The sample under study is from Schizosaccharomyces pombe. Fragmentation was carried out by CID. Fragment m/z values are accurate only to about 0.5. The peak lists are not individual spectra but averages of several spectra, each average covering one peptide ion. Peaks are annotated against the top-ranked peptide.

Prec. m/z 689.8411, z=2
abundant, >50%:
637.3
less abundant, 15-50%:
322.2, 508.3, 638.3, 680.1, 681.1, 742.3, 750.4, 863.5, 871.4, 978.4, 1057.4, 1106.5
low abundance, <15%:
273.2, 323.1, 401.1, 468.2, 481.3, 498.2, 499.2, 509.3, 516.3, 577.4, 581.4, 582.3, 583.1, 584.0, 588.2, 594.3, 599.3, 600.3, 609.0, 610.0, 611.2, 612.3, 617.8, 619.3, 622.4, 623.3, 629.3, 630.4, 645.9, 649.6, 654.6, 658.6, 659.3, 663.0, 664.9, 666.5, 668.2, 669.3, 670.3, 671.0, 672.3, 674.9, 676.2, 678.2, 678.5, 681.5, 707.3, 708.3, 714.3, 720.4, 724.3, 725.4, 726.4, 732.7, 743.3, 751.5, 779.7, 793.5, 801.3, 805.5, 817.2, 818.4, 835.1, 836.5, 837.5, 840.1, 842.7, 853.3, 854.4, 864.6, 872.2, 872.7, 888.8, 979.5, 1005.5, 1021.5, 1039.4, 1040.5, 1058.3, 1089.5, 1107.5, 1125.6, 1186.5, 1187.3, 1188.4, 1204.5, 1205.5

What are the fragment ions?
322.2: y2 +FR, 508.3: y3 +W, 637.3: y4 +E, 750.4: y5 +I, 863.5: y6 +L, 978.4: y7 +D, 1106.5: y8 +Q, 273.2: b3 +SGQ, 401.1: b4 +Q, 516.3: b5 +D, 629.3: b6 +L, 742.3: b7 +I, 871.4: b8 +E, 1057.4: b9 +W, 1204.5: b10 +F, 619.3: y4-18, 1089.5: y8-17, 609.0: y9-18(2+), 498.2: b5-18, 611.2: b6-18, 724.3: b7-18, 853.3: b8-18, 1039.4: b9-18, 1186.5: b10-18, 681.1: precursor-18(2+), 509.3: y3 13C, 630.4: b6 13C, 638.3: y4 13C, 743.3: b7 13C, 751.5: y5 13C, 864.6: y6 13C, 979.5: y7 13C, 1058.3: b9 13C, 1107.5: y8 13C, 1187.3: b10-18 13C, 1205.5: b10 13C

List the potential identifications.
SGQQDLIEWFR [0.99]

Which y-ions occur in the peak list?
y2, y3, y4, y5, y6, y7 and y8.

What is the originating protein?
ARS-binding protein 1 (abp1, P49777), residues 28 to 38.

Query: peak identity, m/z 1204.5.
m/z 1204.5 is identified as b10, representing the first 10 residues (SGQQDLIEWF), charge 1+.